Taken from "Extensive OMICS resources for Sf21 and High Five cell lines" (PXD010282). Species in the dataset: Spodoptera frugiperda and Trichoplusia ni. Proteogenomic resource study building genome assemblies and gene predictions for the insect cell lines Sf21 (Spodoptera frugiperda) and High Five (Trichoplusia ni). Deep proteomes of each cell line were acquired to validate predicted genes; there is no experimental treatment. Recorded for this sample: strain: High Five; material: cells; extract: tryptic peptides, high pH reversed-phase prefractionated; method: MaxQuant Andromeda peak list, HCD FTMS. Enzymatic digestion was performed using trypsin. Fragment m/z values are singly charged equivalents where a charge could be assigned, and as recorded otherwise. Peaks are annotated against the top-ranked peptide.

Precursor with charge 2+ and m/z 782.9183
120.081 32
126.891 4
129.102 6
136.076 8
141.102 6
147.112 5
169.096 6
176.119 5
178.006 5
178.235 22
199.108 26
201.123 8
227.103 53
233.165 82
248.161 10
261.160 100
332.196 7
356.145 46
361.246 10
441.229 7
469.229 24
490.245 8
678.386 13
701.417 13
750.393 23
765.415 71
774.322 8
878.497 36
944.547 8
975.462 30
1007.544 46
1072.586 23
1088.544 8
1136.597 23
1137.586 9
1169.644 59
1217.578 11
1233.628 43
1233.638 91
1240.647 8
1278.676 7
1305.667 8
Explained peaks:
147.112: y1
248.161: y2
361.246: y3
678.386: y6
765.415: y7
878.497: y8
1007.544: y9
1136.597: y10
1233.638: y11
261.160: b2
332.196: b3
129.102: y1-H2O
701.417: y7-CH4SO
1072.586: y10-CH4SO
1169.644: y11-CH4SO
233.165: a2
141.102: internal AP-CO
169.096: internal AP
199.108: internal PE-CO
201.123: internal IS
227.103: internal PE
356.145: internal PEE
469.229: internal PEEI
120.081: immonium F
Possible sequences: {"IFAPEEISAM(+15.99)VLTK": "99%"}
Share of listed intensity explained: 78%
Backbone bonds with an ion: 10 of 13
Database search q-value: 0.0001
Residues the ladder does not order: I1-F2, A9-V11